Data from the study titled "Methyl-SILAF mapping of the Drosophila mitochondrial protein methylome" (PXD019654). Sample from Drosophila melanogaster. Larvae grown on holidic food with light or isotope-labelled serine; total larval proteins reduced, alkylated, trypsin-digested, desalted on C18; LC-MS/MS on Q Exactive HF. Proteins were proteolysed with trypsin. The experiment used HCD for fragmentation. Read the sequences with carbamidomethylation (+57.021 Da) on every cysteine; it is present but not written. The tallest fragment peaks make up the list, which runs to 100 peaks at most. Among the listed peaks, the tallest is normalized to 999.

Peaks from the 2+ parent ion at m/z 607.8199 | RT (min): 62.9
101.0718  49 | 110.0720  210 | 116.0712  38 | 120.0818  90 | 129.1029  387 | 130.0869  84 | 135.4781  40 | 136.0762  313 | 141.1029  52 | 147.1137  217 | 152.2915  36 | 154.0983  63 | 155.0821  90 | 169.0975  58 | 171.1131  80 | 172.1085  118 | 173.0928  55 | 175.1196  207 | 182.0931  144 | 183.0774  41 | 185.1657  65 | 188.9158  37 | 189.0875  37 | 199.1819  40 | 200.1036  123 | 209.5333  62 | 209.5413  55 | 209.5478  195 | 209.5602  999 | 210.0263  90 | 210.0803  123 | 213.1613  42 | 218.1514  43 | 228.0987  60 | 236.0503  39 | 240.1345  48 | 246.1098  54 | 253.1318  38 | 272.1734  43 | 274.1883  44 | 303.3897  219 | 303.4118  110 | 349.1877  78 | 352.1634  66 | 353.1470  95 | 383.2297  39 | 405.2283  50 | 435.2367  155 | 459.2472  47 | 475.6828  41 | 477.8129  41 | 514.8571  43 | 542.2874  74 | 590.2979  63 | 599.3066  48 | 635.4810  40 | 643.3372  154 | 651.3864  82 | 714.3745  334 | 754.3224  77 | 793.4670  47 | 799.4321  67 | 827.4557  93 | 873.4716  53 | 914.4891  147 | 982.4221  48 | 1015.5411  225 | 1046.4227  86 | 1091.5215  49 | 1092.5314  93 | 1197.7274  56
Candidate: QATSIATHMVR
Est. probability: 0.99
Lower-ranked matches: none in contention
Mods: none
Calculated monoisotopic mass: 1213.6237 Da
Source protein: ATP-dependent zinc metalloprotease YME1L (YME1L, F3YDF1)
Residues: 644-654
Observed mass: 1213.625 Da
Ions assigned: {"714.3745": "y6", "1015.5411": "y9", "110.0720": "imm(H)", "175.1196": "y1", "643.3372": "y5", "914.4891": "y8", "182.0931": "b2-H2O", "200.1036": "b2", "172.1085": "a2", "827.4557": "y7", "542.2874": "y4", "405.2283": "y3", "101.0718": "a1", "599.3066": "precursor-NH3++", "274.1883": "y2", "183.0774": "b2-NH3"}